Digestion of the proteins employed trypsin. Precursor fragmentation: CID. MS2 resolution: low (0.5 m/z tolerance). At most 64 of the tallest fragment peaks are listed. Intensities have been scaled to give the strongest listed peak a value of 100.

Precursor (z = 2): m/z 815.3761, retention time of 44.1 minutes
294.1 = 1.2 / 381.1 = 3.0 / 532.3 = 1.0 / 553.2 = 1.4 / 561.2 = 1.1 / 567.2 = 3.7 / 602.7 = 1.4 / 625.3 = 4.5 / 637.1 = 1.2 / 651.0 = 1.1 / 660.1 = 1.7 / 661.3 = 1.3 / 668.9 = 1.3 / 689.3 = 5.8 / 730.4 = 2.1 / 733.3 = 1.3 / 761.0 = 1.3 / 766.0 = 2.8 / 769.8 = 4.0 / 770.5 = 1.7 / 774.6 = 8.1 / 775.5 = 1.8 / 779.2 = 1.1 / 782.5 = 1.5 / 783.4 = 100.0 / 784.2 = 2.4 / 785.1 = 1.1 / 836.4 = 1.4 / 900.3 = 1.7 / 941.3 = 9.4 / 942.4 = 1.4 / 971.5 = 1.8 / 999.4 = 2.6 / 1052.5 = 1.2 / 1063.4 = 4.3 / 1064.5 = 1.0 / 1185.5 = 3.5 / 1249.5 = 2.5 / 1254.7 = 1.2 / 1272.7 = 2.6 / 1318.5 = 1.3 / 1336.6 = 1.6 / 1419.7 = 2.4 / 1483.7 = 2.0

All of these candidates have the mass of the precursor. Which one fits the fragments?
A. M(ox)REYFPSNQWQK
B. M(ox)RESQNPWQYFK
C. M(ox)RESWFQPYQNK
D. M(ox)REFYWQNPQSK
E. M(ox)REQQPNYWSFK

Final answer: E, M(ox)REQQPNYWSFK. Number of matched b and y ions: 1 for A, 4 for B, 1 for C, 1 for D and 15 for E.

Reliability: 99%
Identified fragments: 381.1 is y3; 567.2 is y4; 625.3 is b9 2+; 689.3 is b5; 730.4 is y5; 941.3 is y7; 942.4 is y7 isotope; 1063.4 is b8; 1064.5 is b8 isotope; 1249.5 is b9